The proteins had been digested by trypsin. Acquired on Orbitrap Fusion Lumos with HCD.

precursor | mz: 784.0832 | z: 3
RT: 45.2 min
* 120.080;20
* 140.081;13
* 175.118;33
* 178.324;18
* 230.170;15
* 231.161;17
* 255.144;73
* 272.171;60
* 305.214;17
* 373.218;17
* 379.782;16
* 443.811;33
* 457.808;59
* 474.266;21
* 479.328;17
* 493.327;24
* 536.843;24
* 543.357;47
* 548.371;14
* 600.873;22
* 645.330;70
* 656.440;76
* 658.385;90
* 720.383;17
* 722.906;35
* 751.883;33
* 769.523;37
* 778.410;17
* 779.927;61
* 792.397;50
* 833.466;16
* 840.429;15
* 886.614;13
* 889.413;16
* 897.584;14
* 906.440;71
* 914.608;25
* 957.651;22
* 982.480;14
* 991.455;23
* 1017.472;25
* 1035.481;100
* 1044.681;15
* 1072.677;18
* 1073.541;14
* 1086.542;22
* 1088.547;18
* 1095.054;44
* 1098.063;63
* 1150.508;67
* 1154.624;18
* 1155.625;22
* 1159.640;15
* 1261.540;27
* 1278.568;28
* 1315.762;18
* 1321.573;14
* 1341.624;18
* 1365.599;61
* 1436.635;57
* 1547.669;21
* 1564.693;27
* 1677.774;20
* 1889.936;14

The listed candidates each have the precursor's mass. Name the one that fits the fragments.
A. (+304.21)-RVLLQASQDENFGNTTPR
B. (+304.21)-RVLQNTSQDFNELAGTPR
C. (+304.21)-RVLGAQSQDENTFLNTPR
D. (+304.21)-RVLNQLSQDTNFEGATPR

(A)

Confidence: 0.99
Peak assignments:
  120.080 immonium F
  175.118 y1
  231.161 b1^2
  255.144 y2-17
  272.171 y2
  305.214 intact tag
  373.218 y3
  457.808 b5^2
  474.266 y4
  493.327 b6^2
  536.843 b7^2
  543.357 b2-17
  600.873 b8^2
  645.330 y6
  656.440 b3-17
  658.385 b9^2
  722.906 b10^2
  769.523 b4-17
  778.410 precursor-17^3
  779.927 b11^2
  792.397 y7
  886.614 a5
  889.413 y8-17
  897.584 b5-17
  906.440 y8
  914.608 b5
  1017.472 y9-18
  1035.481 y9
  1044.681 a7
  1072.677 b7
  1150.508 y10
  1261.540 y11-17
  1278.568 y11
  1315.762 b9
  1365.599 y12
  1436.635 y13
  1547.669 y14-17
  1564.693 y14
  1677.774 y15
  1889.936 y17